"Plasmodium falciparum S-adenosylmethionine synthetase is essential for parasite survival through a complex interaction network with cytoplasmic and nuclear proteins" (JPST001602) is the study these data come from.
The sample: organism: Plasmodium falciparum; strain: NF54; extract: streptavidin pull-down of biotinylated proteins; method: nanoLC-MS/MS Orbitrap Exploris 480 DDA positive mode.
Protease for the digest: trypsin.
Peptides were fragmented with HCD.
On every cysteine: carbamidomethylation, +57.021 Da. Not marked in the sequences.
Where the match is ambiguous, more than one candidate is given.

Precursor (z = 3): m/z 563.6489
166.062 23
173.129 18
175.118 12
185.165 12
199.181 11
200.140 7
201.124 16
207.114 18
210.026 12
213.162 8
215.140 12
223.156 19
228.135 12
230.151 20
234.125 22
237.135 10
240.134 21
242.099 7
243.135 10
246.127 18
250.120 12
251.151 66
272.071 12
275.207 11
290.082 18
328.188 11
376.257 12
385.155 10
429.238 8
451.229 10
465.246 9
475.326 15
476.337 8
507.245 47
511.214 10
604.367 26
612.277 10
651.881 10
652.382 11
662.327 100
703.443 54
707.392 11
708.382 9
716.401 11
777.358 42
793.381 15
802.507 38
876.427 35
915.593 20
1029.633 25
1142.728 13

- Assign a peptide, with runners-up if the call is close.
    GSIECLNLVVEVTKK	0.99

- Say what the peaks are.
  230.151 = a3; 240.134 = b3-H2O; 275.207 = y2; 328.188 = int VVE; 376.257 = y3; 429.238 = int VEVT; 475.326 = y4; 604.367 = y5; 651.881 = y11 2+; 652.382 = y11 2+ isotope; 703.443 = y6; 707.392 = y12-H2O 2+; 716.401 = y12 2+; 802.507 = y7; 915.593 = y8; 1029.633 = y9; 1142.728 = y10
Likely also present: LHVDPENFR, 2+, precursor 563.79. Ions: 175.118 = y1; 251.151 = b2; 465.246 = b4; 662.327 = y5; 777.358 = y6; 876.427 = y7